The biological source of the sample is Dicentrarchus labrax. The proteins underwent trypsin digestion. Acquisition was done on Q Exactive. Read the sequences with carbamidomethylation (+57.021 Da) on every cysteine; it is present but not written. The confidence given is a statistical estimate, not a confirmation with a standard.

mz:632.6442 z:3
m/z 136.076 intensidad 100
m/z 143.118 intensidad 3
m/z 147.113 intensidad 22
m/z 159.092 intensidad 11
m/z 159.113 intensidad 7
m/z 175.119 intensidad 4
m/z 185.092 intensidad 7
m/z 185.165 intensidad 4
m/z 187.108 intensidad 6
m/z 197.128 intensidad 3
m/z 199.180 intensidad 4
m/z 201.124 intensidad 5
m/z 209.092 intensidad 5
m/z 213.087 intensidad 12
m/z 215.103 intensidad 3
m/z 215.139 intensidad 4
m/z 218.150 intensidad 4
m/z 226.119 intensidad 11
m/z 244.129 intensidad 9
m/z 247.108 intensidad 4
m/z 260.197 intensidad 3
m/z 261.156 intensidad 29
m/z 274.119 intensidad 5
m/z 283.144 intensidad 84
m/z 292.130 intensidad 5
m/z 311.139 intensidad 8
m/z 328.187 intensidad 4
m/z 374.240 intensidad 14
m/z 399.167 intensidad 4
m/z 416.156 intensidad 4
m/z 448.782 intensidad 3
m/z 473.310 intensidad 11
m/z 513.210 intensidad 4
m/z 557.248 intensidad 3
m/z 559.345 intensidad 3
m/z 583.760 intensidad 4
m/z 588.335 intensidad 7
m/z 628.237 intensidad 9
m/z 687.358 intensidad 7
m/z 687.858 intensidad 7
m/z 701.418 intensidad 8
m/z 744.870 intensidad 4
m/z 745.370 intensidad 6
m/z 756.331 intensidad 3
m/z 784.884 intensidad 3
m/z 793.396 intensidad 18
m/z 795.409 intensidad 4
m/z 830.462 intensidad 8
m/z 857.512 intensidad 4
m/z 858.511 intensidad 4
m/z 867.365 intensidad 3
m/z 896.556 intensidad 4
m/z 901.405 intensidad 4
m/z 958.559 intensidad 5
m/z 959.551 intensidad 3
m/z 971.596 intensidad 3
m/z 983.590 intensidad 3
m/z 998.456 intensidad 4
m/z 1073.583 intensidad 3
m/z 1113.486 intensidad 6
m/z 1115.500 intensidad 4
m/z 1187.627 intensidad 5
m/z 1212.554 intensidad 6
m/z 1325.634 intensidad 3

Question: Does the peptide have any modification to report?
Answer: No, none.

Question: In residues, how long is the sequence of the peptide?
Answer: A total of 15 residues.

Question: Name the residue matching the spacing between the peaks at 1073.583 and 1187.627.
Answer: The residue matching the gap of 114.044 is asparagine (N), residue mass 114.043.

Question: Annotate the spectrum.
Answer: [(136.076, "imm Y"), (147.113, "y1"), (159.092, "imm W"), (185.092, "int. PD-CO"), (187.108, "int. DV-CO"), (213.087, "int. PD"), (215.103, "int. DV"), (244.129, "y2-NH3"), (261.156, "y2"), (283.144, "a2"), (311.139, "b2"), (328.187, "int. IDV"), (374.240, "y3"), (399.167, "int. PDW"), (416.156, "int. DWN"), (473.310, "y4"), (513.210, "int. PDWN"), (588.335, "y5"), (628.237, "int. PDWND"), (687.358, "y11++"), (687.858, "y11++ isotope"), (701.418, "y6"), (744.870, "y12++"), (745.370, "y12++ isotope"), (756.331, "int. PDWNDK"), (784.884, "y13-NH3++"), (793.396, "y13++"), (830.462, "y7"), (958.559, "y8"), (1073.583, "y9"), (1187.627, "y10")]

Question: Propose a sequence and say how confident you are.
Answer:
1) FYPDWNDKEIDVLNK	99%

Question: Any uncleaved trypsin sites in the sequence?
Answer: The enzyme failed to cut after K8, giving a count of 1.

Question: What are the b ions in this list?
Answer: b2.

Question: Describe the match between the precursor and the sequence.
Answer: Error +0.3 ppm vs. calculated m/z 632.6440.

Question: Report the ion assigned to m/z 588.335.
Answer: m/z 588.335 is y5: the last 5 residues (DVLNK), charge 1+.